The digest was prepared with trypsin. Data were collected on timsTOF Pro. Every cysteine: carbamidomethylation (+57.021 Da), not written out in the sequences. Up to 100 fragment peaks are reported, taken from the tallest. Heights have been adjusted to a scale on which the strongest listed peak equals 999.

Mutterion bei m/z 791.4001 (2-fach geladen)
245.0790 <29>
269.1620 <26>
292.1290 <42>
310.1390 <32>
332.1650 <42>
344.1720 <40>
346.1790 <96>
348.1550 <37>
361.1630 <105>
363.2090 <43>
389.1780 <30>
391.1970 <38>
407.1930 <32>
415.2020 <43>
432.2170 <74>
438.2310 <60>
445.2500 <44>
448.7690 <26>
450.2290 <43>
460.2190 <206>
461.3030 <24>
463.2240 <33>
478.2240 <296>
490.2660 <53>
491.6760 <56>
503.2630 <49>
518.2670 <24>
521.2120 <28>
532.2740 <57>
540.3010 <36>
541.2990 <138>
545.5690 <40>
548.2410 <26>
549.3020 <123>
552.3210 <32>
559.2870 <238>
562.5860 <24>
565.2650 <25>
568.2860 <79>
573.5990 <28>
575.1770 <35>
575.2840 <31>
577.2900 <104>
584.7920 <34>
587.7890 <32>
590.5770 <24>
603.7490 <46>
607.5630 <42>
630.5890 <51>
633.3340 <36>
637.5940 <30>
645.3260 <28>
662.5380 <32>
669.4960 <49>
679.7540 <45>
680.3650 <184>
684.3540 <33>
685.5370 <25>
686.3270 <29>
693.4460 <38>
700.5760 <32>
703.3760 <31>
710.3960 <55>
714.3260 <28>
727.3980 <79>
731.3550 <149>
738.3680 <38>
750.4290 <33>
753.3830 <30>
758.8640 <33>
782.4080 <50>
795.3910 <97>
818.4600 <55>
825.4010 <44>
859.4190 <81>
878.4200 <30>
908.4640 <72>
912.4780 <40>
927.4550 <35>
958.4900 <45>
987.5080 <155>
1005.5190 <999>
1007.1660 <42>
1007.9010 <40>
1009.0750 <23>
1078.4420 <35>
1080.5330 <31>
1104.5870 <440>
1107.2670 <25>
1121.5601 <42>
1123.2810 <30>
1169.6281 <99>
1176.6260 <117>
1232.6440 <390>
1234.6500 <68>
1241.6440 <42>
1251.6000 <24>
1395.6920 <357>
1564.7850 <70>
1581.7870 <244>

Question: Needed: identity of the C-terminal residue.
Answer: Lysine (K)

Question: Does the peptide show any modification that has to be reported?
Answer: Negative.

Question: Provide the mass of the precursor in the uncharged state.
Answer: 1580.786 Da. Working: subtract the proton mass 1.00728 from the m/z, then multiply by 2.

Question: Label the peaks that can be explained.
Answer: {"438.2310": "y3 +YQK", "680.3650": "y5 +EL", "795.3910": "y6 +D", "908.4640": "y7 +I", "1005.5190": "y8 +P", "503.2630": "y8++", "1104.5870": "y9 +V", "1232.6440": "y11 +GA", "1395.6920": "y12 +Y", "407.1930": "b4", "478.2240": "b5 +A", "577.2900": "b6 +V", "987.5080": "y8-H2O", "332.1650": "b3-H2O", "389.1780": "b4-H2O", "460.2190": "b5-H2O", "559.2870": "b6-H2O", "450.2290": "a5", "549.3020": "a6", "782.4080": "parent-H2O++", "292.1290": "int. YQ", "391.1970": "int. VYGA", "731.3550": "int. PIDELY"}

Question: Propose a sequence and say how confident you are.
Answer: SVYGAVPIDELYQK
Confidence: very strong, 99%